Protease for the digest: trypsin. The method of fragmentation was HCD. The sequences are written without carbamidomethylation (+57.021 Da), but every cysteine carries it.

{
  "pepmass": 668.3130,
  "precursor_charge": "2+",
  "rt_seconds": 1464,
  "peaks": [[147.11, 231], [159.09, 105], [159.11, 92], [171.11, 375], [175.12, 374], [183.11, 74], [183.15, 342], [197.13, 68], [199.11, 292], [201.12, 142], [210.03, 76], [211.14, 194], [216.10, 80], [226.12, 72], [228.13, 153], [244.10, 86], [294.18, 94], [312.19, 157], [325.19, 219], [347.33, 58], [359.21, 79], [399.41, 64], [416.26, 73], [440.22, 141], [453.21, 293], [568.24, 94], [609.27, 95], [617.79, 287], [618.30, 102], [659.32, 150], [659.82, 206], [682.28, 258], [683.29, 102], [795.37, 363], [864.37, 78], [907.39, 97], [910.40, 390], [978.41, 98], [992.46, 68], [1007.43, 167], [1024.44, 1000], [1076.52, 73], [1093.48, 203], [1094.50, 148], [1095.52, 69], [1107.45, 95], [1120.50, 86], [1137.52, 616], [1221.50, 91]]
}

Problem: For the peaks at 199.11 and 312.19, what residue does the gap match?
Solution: The step is 113.08; leucine or isoleucine (L/I) has residue mass 113.08 and matches it.

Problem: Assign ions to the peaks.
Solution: 171.11 (a2), 175.12 (y1), 183.15 (internal PL-CO), 199.11 (b2), 211.14 (internal PL), 228.13 (internal LN), 294.18 (b3-H2O), 312.19 (b3), 325.19 (internal PLN), 440.22 (internal PLND), 453.21 (y3), 568.24 (y4), 609.27 (y10-NH3++), 617.79 (y10++), 682.28 (y5), 795.37 (y6), 910.40 (y7), 1024.44 (y8), 1120.50 (y9-NH3), 1137.52 (y9)

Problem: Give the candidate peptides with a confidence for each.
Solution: TPLNDLNDYDR - 99%

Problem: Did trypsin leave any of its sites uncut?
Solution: Missed cleavages: none.